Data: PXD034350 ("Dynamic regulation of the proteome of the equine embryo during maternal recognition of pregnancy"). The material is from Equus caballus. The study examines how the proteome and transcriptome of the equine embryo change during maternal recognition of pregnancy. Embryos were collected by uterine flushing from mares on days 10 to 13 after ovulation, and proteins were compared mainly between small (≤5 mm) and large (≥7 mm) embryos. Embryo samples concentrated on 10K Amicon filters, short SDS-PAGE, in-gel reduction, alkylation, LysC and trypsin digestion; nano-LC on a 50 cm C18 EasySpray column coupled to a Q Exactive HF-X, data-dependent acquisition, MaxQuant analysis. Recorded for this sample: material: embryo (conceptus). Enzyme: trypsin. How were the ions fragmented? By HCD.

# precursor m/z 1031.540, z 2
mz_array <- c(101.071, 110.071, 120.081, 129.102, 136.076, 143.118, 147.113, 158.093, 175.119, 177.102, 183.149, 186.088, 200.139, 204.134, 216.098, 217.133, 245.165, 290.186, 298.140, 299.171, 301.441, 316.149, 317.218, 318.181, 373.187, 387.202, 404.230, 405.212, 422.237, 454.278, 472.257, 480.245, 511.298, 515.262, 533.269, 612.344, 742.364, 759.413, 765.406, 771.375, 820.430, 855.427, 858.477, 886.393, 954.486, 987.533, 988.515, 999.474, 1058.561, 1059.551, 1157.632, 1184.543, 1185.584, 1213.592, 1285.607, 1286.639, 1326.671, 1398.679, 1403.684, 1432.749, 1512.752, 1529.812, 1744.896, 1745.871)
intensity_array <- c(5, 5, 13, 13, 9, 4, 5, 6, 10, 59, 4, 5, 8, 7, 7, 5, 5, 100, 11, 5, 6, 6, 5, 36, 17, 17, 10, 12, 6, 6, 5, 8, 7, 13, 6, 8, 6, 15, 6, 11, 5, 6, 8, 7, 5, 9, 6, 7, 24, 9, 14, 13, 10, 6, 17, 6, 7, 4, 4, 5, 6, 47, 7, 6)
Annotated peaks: 147.113 = y1 +K, 204.134 = y2 +G, 317.218 = y3 +L, 454.278 = y4 +H, 511.298 = y5 +G, 612.344 = y6 +T, 759.413 = y7 +F, 858.477 = y8 +V, 987.533 = y9 +E, 1058.561 = y10 +A, 1157.632 = y11 +V, 1432.749 = y13 +FQ, 1529.812 = y14 +P, 765.406 = y14²⁺, 1744.896 = y16 +SQ, 318.181 = b2 +(+57.02)-FL, 405.212 = b3 +S, 533.269 = b4 +Q, 1745.871 = b15, 129.102 = y1-H2O, 820.430 = y15-H2O²⁺, 387.202 = b3-H2O, 515.262 = b4-H2O, 1286.639 = b11-NH3, 177.102 = a1, 290.186 = a2, 216.098 = int SQ, 299.171 = int QVA, 373.187 = int QPF, 472.257 = int PFQV, 101.071 = imm. Q, 110.071 = imm. H, 120.081 = imm. F
Match: (+57.02)-FLSQPFQVAEVFTGHLGK - moderate, 65%
Observed mass: 2061.065 Da